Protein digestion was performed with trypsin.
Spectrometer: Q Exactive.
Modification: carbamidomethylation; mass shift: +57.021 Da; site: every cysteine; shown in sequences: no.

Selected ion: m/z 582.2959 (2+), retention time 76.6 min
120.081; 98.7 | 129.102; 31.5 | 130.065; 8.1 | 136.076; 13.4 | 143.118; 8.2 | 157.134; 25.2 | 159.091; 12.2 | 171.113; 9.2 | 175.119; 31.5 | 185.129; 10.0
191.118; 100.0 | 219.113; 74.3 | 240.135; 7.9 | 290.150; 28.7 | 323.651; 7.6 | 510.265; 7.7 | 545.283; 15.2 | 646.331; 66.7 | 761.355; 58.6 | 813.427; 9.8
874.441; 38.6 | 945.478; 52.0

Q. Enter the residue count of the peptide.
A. The peptide is 10 residues long.

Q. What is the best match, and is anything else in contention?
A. {"AFAIDTPWSR": "99%"}

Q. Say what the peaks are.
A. 191.118 (a2+), 120.081 (Imm-F), 219.113 (b2+), 646.331 (y5+), 761.355 (y6+), 945.478 (y8+), 874.441 (y7+), 175.119 (y1+), 290.150 (b3+), 157.134 (internal AI-CO), 545.283 (y4+), 159.091 (Imm-W), 185.129 (internal AI)

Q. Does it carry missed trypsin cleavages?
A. Missed cleavages: none.

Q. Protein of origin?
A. UTP--glucose-1-phosphate uridylyltransferase (LOC101263844, A0A3Q7EI60), residues 478 to 487.